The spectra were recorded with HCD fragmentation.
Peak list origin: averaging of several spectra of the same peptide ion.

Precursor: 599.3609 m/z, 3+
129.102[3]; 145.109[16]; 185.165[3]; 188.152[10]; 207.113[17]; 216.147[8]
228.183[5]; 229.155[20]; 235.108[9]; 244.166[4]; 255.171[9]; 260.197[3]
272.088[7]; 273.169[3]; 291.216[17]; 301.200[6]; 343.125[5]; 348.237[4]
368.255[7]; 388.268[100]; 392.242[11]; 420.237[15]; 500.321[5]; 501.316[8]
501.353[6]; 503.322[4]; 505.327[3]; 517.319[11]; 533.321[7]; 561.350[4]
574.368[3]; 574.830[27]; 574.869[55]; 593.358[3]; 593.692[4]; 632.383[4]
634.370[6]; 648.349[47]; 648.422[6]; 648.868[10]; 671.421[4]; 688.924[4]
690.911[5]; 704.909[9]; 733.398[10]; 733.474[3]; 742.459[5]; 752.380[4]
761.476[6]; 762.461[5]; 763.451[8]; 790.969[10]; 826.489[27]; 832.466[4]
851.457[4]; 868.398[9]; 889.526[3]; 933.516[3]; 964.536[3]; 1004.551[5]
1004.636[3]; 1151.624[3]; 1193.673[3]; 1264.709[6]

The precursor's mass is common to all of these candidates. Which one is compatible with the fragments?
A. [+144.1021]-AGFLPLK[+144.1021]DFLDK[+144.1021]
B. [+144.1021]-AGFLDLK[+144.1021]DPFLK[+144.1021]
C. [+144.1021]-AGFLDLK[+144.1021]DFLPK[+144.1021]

C.

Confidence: 99%
Annotated peaks: {"388.268": "y2", "574.869": "y7^2", "648.349": "b5", "574.830": "b8^2", "291.216": "y1", "145.109": "cleaved tag", "420.237": "b3", "392.242": "a3", "517.319": "b7^2", "790.969": "y11^2", "188.152": "a1", "704.909": "b10^2", "501.316": "DLK[+144.1021] internal", "763.451": "y5", "216.147": "b1", "533.321": "b4", "501.353": "y3", "648.422": "y4", "762.461": "y10^2", "632.383": "y8^2", "688.924": "y9^2", "593.692": "precursor-NH3^3", "593.358": "precursor-H2O^3", "273.169": "b2", "505.327": "a4"}